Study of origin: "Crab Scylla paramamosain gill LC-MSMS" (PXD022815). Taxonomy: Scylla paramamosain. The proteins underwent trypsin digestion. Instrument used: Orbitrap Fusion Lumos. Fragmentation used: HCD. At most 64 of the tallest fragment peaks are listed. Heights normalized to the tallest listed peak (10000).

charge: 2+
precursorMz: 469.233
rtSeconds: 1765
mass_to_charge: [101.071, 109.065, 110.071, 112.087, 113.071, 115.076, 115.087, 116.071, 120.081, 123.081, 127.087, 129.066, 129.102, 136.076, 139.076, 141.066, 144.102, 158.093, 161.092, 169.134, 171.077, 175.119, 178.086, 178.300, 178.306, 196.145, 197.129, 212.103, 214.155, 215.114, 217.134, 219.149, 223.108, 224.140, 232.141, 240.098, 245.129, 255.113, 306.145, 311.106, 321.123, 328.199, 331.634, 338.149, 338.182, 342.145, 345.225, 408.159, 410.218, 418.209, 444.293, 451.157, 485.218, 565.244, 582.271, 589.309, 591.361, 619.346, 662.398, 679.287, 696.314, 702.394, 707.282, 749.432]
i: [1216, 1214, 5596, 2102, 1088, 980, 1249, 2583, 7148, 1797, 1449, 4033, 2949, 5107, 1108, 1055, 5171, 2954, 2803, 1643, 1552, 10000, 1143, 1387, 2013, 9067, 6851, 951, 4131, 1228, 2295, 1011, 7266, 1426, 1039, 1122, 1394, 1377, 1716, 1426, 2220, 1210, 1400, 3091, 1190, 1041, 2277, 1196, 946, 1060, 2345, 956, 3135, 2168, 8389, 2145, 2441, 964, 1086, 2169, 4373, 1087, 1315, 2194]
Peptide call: QINPFM[Dioxidation]R (90%)
Modifications: dioxidation on M6
Theoretical neutral mass: 936.4487 Da
Bond coverage: 5 of 6
Source protein: hydroxyacylglutathione hydrolase (O3P69_005610, A0AAW0UA64)
Taxon: Scylla paramamosain
Stretches of unproven order: Q1-I2
Fragment ions:
175.119  y1
338.149  y2
485.218  y3
582.271  y4
696.314  y5
158.093  y1-17
321.123  y2-17
565.244  y4-17
679.287  y5-17
224.140  b2-18
338.182  b3-18
101.071  a1
214.155  a2
328.199  a3
408.159  internal PFM[Dioxidation]
112.087  Imm-R-17
120.081  Imm-F